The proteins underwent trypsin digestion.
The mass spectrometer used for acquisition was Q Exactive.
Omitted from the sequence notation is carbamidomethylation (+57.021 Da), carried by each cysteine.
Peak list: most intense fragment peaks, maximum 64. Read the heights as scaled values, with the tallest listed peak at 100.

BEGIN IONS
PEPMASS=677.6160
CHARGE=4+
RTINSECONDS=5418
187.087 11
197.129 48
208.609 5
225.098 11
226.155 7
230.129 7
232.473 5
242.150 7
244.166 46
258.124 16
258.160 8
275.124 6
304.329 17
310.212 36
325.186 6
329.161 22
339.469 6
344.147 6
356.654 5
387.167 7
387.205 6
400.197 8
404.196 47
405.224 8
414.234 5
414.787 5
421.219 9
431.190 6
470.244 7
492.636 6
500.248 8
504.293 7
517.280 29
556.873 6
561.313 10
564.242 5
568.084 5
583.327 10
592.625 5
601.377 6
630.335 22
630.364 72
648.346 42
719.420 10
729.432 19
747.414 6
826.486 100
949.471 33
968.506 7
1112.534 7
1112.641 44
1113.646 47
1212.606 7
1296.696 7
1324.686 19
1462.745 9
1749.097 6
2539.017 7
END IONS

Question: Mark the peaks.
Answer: 826.486 (y7+) | 630.364 (y5+) | 197.129 (internal PV) | 404.196 (y3+) | 244.166 (y2+) | 648.346 (b6+) | 310.212 (internal PVI) | 949.471 (b9+) | 517.280 (y4+) | 630.335 (b6-H2O+) | 729.432 (y6+) | 1324.686 (b12+) | 225.098 (internal HS) | 561.313 (b5+) | 719.420 (a7+) | 583.327 (internal PVIIC) | 421.219 (internal HSPV) | 405.224 (b3+) | 500.248 (y4-NH3+) | 1296.696 (a12+) | 1112.534 (b10+) | 387.167 (y3-NH3+) | 504.293 (b4+) | 226.155 (y2-H2O+) | 747.414 (b7+) | 275.124 (internal HH) | 387.205 (internal IIC)

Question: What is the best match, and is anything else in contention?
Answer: RTFVGSVSDYVLHHSPVPVIICPK 99%

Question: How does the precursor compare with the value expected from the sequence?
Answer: Calc. m/z 677.6152, error +1.2 ppm.